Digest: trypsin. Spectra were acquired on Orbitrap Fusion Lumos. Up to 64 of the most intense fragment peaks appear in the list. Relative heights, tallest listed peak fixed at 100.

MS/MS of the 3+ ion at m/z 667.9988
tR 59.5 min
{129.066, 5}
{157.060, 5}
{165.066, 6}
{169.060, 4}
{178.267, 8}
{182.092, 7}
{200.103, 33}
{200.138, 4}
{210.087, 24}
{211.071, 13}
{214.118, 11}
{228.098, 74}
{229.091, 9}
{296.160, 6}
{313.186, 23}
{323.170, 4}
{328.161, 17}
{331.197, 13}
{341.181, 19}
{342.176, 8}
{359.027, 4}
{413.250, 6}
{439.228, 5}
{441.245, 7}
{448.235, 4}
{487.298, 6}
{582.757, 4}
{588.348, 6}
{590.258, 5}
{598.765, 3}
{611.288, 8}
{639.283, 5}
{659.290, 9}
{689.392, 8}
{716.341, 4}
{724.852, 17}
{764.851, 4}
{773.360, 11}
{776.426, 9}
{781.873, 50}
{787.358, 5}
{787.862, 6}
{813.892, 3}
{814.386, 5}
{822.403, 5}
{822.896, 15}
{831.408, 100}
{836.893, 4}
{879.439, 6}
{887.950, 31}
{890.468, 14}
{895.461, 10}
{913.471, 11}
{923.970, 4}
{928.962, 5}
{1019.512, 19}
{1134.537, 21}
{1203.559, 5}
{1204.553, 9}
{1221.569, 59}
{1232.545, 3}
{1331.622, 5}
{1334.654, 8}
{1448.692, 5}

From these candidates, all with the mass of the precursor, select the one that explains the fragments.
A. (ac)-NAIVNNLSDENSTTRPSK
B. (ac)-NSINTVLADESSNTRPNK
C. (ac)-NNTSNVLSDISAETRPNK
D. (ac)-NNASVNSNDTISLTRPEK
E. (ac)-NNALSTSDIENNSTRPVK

A = (ac)-NAIVNNLSDENSTTRPSK. The counts of b and y ions that match are 19 for A, 2 for B, 2 for C, 1 for D and 1 for E.

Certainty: probable, 85%
Peak annotations: 331.197 y3 +PSK, 487.298 y4 +R, 588.348 y5 +T, 689.392 y6 +T, 776.426 y7 +S, 890.468 y8 +N, 1019.512 y9 +E, 1134.537 y10 +D, 1221.569 y11 +S, 611.288 y11^2, 1334.654 y12 +L, 1448.692 y13 +N, 724.852 y13^2, 781.873 y14^2 +N, 831.408 y15^2 +V, 887.950 y16^2 +I, 157.060 b1 +(ac)-N, 228.098 b2 +A, 341.181 b3 +I, 1203.559 y11-18, 1204.553 y11-17, 716.341 y13-17^2, 773.360 y14-17^2, 822.403 y15-18^2, 822.896 y15-17^2, 879.439 y16-17^2, 210.087 b2-18, 211.071 b2-17, 323.170 b3-18, 129.066 a1, 200.103 a2, 313.186 a3, 214.118 int. VN, 229.091 int. NN, 328.161 int. VNN, 342.176 int. NNL, 441.245 int. IVNN